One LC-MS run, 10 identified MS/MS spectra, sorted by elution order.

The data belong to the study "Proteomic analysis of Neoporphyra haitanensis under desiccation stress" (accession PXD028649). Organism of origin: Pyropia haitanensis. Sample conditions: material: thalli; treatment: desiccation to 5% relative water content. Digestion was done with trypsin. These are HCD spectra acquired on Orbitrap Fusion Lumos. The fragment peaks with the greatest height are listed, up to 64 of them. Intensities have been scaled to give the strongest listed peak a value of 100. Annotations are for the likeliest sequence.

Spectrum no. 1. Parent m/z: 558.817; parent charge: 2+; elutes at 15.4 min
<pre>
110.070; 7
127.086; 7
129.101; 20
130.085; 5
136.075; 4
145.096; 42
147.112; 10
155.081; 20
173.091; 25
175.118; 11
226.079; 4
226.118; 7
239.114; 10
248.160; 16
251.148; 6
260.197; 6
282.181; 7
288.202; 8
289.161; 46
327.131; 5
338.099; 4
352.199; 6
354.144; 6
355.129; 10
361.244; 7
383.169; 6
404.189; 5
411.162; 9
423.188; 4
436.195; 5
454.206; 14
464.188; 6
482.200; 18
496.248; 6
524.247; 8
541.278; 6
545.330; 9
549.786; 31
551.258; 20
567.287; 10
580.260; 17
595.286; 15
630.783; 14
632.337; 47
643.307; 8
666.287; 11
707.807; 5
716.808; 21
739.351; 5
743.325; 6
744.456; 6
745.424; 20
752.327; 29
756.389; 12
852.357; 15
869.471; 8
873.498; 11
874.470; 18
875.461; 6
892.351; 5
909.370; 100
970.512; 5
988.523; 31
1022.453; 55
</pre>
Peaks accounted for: 129.101: y1-H2O, 130.085: y1-NH3, 147.112: y1, 226.118: b2-H2O, 248.160: y2, 361.244: y3, 643.307: b6, 739.351: b7-NH3, 744.456: y7, 756.389: b7, 869.471: b8, 873.498: y8, 970.512: b9, 988.523: y9
Call: KDEAQALLTK - 90%
PTMs: none | Chemical formula: C48H85N13O17 | Share of listed intensity explained: 16%

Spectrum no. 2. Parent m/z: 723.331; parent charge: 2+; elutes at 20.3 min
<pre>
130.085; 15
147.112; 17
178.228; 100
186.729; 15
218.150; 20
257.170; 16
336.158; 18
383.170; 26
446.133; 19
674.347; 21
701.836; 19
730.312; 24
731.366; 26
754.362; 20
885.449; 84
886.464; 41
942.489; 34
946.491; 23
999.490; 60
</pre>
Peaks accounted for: 130.085: y1-NH3, 147.112: y1, 218.150: y2, 383.170: b6-CH4SO, 674.347: y6, 731.366: y7, 885.449: y9, 999.490: y11
Call: AGGGGM[Oxidation]GGPGGPMDLAK - 90%
PTMs: oxidation on M6 | Chemical formula: C58H96N18O21S2 | Share of listed intensity explained: 45%

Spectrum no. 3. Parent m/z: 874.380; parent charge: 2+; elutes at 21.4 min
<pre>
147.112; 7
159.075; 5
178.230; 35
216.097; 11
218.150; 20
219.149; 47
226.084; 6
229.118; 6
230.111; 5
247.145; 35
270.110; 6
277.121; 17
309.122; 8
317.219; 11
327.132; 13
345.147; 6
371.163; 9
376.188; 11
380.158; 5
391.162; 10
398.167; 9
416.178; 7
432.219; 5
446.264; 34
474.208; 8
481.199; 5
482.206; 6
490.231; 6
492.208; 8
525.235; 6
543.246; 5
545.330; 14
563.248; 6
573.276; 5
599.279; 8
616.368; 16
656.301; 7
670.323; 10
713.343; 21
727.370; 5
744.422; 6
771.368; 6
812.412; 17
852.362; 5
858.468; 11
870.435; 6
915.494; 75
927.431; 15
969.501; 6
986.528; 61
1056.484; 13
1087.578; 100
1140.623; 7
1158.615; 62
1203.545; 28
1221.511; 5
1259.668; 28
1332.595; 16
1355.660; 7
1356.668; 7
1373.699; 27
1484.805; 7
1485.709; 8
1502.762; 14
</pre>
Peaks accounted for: 159.075: a2, 270.110: b3-H2O, 398.167: b4-H2O, 416.178: b4, 432.219: y4, 656.301: y6, 713.343: y7, 812.412: y8, 927.431: y9, 1056.484: y10, 1203.545: y11, 1332.595: y12
Call: DATQEFEDVGHSGEAR - 90%
PTMs: none | Chemical formula: C71H106N22O30 | Share of listed intensity explained: 15%

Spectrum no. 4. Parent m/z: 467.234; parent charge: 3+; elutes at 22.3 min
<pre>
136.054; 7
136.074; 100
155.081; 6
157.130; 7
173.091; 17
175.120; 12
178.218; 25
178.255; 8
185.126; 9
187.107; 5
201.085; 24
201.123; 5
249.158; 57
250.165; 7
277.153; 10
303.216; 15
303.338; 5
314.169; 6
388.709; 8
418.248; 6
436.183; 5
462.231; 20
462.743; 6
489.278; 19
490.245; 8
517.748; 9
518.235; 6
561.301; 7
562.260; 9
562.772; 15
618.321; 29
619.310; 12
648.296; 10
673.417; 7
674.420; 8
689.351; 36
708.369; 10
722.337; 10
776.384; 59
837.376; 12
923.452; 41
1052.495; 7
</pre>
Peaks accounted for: 136.074: imm Y, 173.091: internal AE-CO, 185.126: internal LA, 201.085: internal AE, 249.158: a2, 277.153: b2, 303.216: y2, 314.169: internal LAE, 418.248: y3, 462.231: y8^2, 489.278: y4, 517.748: y9-H2O^2, 518.235: y9-NH3^2, 618.321: y5, 689.351: y6, 776.384: y7, 923.452: y8, 1052.495: y9
Call: YLAEFSAEADRK - 99%
PTMs: none | Chemical formula: C62H94N16O21 | Share of listed intensity explained: 69%

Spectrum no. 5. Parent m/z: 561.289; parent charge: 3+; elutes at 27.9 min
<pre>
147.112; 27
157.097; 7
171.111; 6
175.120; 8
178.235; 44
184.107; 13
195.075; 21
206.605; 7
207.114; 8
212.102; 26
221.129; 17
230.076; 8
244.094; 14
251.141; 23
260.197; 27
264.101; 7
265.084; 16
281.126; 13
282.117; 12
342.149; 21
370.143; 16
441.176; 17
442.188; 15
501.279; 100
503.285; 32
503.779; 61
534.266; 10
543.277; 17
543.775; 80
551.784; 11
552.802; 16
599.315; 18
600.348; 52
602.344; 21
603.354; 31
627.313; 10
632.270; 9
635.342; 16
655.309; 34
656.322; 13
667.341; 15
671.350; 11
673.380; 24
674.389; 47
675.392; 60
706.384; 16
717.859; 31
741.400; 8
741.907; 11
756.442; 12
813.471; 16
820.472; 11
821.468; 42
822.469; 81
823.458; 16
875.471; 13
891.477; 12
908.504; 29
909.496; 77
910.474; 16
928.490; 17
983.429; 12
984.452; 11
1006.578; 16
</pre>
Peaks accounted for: 157.097: a2, 175.120: y1, 251.141: y4^2, 501.279: y4, 600.348: y5, 627.313: a8, 655.309: b8, 756.442: y7, 813.471: y8, 910.474: y9-H2O, 928.490: y9
Call: SPADGGGLVDGGVVPQTR - 90%
PTMs: none | Chemical formula: C70H116N22O26 | Share of listed intensity explained: 19%

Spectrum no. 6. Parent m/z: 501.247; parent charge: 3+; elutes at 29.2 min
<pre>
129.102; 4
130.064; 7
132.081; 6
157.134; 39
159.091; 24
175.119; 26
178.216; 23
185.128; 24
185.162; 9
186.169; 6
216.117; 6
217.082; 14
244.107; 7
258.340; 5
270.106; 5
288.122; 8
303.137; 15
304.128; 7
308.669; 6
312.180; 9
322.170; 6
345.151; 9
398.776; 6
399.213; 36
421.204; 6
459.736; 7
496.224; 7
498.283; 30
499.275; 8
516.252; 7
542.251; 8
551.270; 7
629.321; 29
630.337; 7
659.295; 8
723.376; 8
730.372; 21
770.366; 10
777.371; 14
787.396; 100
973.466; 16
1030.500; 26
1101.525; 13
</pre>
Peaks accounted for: 157.134: a2, 159.091: imm W, 175.119: y1, 185.128: b2, 217.082: internal TD, 288.122: internal ATD, 312.180: y2, 399.213: y3, 498.283: y4, 542.251: y10-H2O^2, 551.270: y10^2, 629.321: y5, 659.295: y12^2, 730.372: y6, 770.366: y7-NH3, 787.396: y7, 973.466: y8, 1030.500: y9, 1101.525: y10
Call: LATDAGWGTMVSHR - 99%
PTMs: none | Chemical formula: C64H100N20O20S | Share of listed intensity explained: 70%

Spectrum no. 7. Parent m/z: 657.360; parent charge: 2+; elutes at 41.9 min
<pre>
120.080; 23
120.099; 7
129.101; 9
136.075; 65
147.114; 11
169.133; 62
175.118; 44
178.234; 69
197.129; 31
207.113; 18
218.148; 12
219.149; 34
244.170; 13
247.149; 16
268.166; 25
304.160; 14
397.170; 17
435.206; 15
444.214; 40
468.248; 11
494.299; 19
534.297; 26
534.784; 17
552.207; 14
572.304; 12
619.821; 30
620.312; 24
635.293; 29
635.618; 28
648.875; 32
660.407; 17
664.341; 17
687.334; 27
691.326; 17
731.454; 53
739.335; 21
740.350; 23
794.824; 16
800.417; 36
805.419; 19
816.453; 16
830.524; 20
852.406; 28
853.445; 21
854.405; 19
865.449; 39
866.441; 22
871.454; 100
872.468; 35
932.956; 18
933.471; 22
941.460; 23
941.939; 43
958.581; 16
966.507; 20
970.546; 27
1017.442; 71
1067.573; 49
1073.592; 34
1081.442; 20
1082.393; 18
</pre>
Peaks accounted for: 120.080: imm F, 129.101: y1-H2O, 147.114: y1, 219.149: a2, 244.170: y2, 247.149: b2, 268.166: internal PVA, 534.297: y10^2, 572.304: y5, 687.334: y6, 800.417: y7, 853.445: y8-H2O, 871.454: y8, 1067.573: y10
Call: VFPVALDVDNPK - 99%
PTMs: none | Chemical formula: C61H96N14O18 | Share of listed intensity explained: 24%

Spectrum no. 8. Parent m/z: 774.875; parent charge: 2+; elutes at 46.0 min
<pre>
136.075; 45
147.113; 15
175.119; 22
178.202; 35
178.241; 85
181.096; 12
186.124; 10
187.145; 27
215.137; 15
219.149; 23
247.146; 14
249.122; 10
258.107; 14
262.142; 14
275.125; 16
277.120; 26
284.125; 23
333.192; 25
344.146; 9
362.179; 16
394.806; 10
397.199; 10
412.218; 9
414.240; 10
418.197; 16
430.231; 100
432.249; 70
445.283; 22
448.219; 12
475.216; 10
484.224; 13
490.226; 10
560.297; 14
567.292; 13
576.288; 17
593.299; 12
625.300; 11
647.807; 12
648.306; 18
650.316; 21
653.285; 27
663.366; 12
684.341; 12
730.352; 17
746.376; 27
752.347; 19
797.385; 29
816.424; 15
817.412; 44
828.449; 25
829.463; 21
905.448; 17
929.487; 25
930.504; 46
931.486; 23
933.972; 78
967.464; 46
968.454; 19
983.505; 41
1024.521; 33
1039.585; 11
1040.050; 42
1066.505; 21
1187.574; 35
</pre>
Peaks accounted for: 136.075: imm Y, 147.113: y1, 187.145: a2, 215.137: b2, 262.142: y2, 284.125: internal PAD, 362.179: b3, 412.218: y4-H2O, 430.231: y4, 593.299: y5, 650.316: y6, 797.385: y7, 1024.521: y10, 1187.574: y11
Call: TLM[Oxidation]YGGIFGYPADK - 99%
PTMs: oxidation on M3 | Chemical formula: C72H105N15O21S | Share of listed intensity explained: 25%

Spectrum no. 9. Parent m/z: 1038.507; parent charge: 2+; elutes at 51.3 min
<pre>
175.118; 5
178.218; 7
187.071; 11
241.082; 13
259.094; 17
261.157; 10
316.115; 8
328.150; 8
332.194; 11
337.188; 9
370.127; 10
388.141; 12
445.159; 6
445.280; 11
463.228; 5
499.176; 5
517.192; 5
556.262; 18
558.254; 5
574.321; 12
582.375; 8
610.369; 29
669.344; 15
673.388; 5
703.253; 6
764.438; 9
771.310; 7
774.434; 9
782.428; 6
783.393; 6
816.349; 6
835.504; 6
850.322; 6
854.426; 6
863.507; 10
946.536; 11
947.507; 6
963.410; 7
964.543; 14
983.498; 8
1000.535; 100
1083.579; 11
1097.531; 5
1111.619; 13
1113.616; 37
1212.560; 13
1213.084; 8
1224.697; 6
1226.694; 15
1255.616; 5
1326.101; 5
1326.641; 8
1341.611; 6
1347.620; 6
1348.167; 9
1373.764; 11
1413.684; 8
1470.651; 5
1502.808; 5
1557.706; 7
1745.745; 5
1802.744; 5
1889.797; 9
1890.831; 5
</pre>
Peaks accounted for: 187.071: b2, 241.082: internal EE-H2O, 259.094: internal EE, 316.115: b3, 328.150: internal PET, 332.194: y3, 445.159: b4, 445.280: y4, 556.262: internal PETVE, 574.321: y5, 669.344: internal PETVEI, 673.388: y6, 703.253: b6, 774.434: y7, 850.322: b7, 963.410: b8, 983.498: y9-NH3, 1000.535: y9, 1113.616: y10, 1226.694: y11, 1373.764: y12, 1502.808: y13
Call: GEEEEEFLLPETVEINAK - 99%
PTMs: none | Chemical formula: C91H142N20O35 | Share of listed intensity explained: 51%

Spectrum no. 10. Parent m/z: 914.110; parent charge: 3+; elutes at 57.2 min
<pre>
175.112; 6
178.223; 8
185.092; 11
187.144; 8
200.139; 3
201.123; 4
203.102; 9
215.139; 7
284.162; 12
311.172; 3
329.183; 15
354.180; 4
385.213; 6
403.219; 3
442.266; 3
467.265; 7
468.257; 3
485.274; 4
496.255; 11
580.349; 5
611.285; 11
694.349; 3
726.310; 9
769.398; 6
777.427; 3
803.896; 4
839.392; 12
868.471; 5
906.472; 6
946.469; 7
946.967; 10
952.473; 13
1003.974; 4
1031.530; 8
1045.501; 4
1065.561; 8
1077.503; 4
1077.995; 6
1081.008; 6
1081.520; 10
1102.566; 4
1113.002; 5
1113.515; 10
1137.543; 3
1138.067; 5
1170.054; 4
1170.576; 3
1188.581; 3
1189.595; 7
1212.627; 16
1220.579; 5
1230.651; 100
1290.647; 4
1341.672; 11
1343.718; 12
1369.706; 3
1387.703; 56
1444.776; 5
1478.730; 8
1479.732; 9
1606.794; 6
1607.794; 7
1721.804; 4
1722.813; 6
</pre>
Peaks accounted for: 185.092: b2-H2O, 203.102: b2, 284.162: b3-H2O, 385.213: b4-H2O, 403.219: b4, 496.255: y4, 611.285: y5, 726.310: y6, 803.896: y14^2, 839.392: y7, 946.469: y17^2, 946.967: y17^2+i, 952.473: y8, 1003.974: y18^2, 1045.501: y19-CH4SO^2, 1065.561: y9, 1077.503: y19^2, 1077.995: y19^2+i, 1113.002: y20^2, 1212.627: y10, 1341.672: y11, 1478.730: y12, 1479.732: y12+i, 1606.794: y14, 1607.794: y14+i
Call: TTVTLAM[Oxidation]DGVEGAHEFLLIDDFSSR - 99%
PTMs: oxidation on M7 | Chemical formula: C119H186N30O42S | Share of listed intensity explained: 36%
Probable co-eluting peptide: TLNLPTSAYVASFAFAR (2+), giving 215.139: b2, 329.183: b3, 442.266: b4, 769.398: y7, 868.471: y8, 1031.530: y9, 1102.566: y10, 1290.647: y12, 1387.703: y13